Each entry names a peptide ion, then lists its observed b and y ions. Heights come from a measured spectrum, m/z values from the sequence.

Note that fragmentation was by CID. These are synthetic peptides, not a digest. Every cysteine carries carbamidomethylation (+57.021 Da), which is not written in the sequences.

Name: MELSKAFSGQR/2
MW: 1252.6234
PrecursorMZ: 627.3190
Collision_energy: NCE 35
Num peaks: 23
261.090 21 b2+
303.178 2 y2+
330.673 2 b6++
360.199 6 y3+
374.174 12 b3+
397.219 6 y7++
440.735 11 y8++
447.231 20 y4+
461.206 10 b4+
497.277 59 y9++
540.263 3 b10++
561.799 10 y10++
589.301 7 b5+
594.299 54 y5+
660.339 14 b6+
665.337 100 y6+
793.432 31 y7+
807.407 6 b7+
880.464 48 y8+
894.439 3 b8+
993.548 17 y9+
1079.519 2 b10+
1122.590 3 y10+

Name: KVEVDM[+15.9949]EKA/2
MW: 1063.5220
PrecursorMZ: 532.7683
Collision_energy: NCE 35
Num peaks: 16
218.150 12 y2+
228.171 16 b2+
347.193 5 y3+
357.213 16 b3+
456.282 40 b4+
468.721 2 y8++
488.244 16 b8++
494.228 53 y4+
571.309 53 b5+
609.255 26 y5+
708.323 33 y6+
718.344 14 b6+
837.366 98 y7+
847.387 91 b7+
936.434 100 y8+
975.482 5 b8+

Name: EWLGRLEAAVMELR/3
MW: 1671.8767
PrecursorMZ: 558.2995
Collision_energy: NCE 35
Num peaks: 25
175.119 2 y1+
274.647 9 y4++
288.203 10 y2+
316.129 3 b2+
324.181 20 y5++
359.699 7 y6++
395.218 9 y7++
417.246 32 y3+
429.213 2 b3+
442.735 1 b7++
478.253 3 b8++
513.772 16 b9++
516.281 1 y9++
548.286 100 y4+
594.332 2 y10++
622.843 40 y11++
628.826 4 b11++
647.354 42 y5+
679.385 15 y12++
693.348 3 b12++
718.392 15 y6+
749.890 2 b13++
789.429 14 y7+
918.471 2 y8+
1026.537 2 b9+

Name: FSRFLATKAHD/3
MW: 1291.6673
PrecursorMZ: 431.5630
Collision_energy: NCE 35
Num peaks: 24
134.045 7 y1+
235.108 4 b2+
271.104 10 y2+
286.145 17 y5++
321.664 19 y6++
326.184 7 b5++
342.141 24 y3+
361.703 9 b6++
378.206 7 y7++
391.209 8 b3+
412.227 3 b7++
451.740 3 y8++
470.236 18 y4+
476.274 3 b8++
511.793 7 b9++
529.791 10 y9++
538.277 9 b4+
571.283 58 y5+
573.307 77 y10++
580.322 100 b10++
642.321 33 y6+
651.361 17 b5+
722.398 22 b6+
823.446 2 b7+

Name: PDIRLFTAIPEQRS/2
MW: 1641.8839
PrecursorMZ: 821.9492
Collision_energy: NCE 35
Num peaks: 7
390.210 4 y3+
616.305 2 y5+
715.909 100 y12++
769.428 3 b13++
1027.594 2 b9+
1161.626 2 y10+
1253.689 3 b11+

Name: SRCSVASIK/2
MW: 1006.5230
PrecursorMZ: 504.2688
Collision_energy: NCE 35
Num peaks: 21
147.113 10 y1+
209.637 1 y4++
244.140 4 b2+
260.197 15 y2+
295.639 1 b5++
302.687 2 y6++
347.229 20 y3+
374.674 8 b7++
382.702 3 y7++
404.171 10 b3+
418.266 14 y4+
431.216 4 b8++
460.753 4 y8++
491.203 5 b4+
517.334 2 y5+
590.271 20 b5+
604.366 6 y6+
661.309 31 b6+
748.341 70 b7+
764.397 15 y7+
861.425 100 b8+

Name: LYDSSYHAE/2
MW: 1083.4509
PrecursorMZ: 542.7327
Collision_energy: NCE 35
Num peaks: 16
277.155 23 b2+
356.156 6 y3+
392.182 12 b3+
404.659 1 y7++
469.206 3 b8++
479.214 4 b4+
486.191 6 y8++
519.220 10 y4+
566.246 3 b5+
606.252 6 y5+
693.284 16 y6+
729.309 16 b6+
808.311 100 y7+
866.368 3 b7+
937.405 1 b8+
971.374 6 y8+

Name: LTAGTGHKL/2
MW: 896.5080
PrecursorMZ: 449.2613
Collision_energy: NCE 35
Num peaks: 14
215.139 36 b2+
260.197 15 y2+
306.677 2 y6++
342.195 46 y7++
383.714 26 b8++
392.719 67 y8++
397.256 15 y3+
454.277 3 y4+
555.325 8 y5+
612.346 34 y6+
638.326 13 b7+
683.383 100 y7+
766.421 5 b8+
784.431 16 y8+

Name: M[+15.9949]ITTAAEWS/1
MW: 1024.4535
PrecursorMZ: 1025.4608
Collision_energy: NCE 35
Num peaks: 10
421.172 1 y3+
463.222 2 b4+
534.259 9 b5+
563.246 2 y5+
605.296 13 b6+
664.294 8 y6+
734.339 40 b7+
765.341 7 y7+
878.425 1 y8+
920.418 100 b8+

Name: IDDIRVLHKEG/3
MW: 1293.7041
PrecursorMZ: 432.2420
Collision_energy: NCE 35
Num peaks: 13
229.118 9 b2+
333.177 2 y3+
344.145 8 b3+
356.703 4 b6++
413.245 3 b7++
419.748 2 y7++
470.236 6 y4+
476.290 25 y8++
533.804 59 y9++
545.822 3 b9++
583.320 7 y5+
591.317 100 y10++
712.399 3 b6+